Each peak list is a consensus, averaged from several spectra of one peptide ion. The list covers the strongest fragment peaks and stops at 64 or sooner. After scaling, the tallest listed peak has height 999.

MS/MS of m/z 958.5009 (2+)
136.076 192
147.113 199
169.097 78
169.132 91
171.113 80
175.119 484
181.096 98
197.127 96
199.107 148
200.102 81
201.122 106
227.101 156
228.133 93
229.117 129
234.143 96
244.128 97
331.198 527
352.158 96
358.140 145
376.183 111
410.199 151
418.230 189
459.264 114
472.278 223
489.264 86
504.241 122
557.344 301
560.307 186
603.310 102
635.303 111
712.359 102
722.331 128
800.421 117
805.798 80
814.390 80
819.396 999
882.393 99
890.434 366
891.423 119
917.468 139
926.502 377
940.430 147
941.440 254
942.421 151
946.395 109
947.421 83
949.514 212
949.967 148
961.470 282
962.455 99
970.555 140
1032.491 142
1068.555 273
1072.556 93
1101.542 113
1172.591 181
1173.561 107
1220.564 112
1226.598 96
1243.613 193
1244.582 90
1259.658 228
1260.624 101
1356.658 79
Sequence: ATQM(ox)FDHVILAIAASPSK (confidence 99%)
PTMs: oxidation on M4; Chemical formula: C85H138N22O26S; Residues whose order the peaks leave open: A1-V8
Fragment matches: 331.198 -> y3, 926.502 -> parent-CH4SO²⁺, 949.514 -> parent-H2O²⁺, 147.113 -> y1, 1243.613 -> b11, 418.230 -> y4, 560.307 -> y6, 1172.591 -> b10, 949.967 -> parent-NH3²⁺, 970.555 -> y10, 946.395 -> b8, 352.158 -> internal-DHV, 1226.598 -> b11-NH3, 234.143 -> y2, 489.264 -> y5, 1356.658 -> b12

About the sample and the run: Taxonomy: Escherichia coli. Precursor fragmentation: HCD.